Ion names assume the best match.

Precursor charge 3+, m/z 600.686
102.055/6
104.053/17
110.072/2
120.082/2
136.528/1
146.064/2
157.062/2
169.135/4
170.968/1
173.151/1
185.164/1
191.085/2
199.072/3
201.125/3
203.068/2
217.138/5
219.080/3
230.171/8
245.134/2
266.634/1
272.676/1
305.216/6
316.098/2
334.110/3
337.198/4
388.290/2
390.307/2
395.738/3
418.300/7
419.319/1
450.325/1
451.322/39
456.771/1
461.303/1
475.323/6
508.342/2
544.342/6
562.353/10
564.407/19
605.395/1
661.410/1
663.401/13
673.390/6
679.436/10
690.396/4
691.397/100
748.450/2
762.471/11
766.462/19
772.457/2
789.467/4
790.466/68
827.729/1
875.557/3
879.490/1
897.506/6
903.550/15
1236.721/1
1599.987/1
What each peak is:
451.322,y1
564.407,y2
679.436,y3
766.462,y4
897.506,y5
418.300,b1
475.323,b2
562.353,b3
691.397,b4
790.466,b5
903.550,b6
748.450,y4-H2O
879.490,y5-H2O
544.342,b3-H2O
673.390,b4-H2O
772.457,b5-H2O
390.307,a1
663.401,a4
762.471,a5
875.557,a6
191.085,internal-MS-CO
203.068,internal-SD
217.138,internal-LM-CO
219.080,internal-MS
245.134,internal-LM
316.098,internal-MSD-H2O
334.110,internal-MSD
102.055,imm(E)
104.053,imm(M)
305.216,whole tag
Best hit: (+304.21)-LGSEVLMSDLK(+304.21), probability 0.99
Intensity explained: 86%
Bond coverage: 10 of 10
Observed mass: 1799.036 Da
Residues whose order the peaks leave open: none

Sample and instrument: This sample is of Mus musculus origin. The sample: material: medial prefrontal cortex. Protein digestion was performed with trypsin. The instrument in this experiment was Orbitrap Fusion Lumos.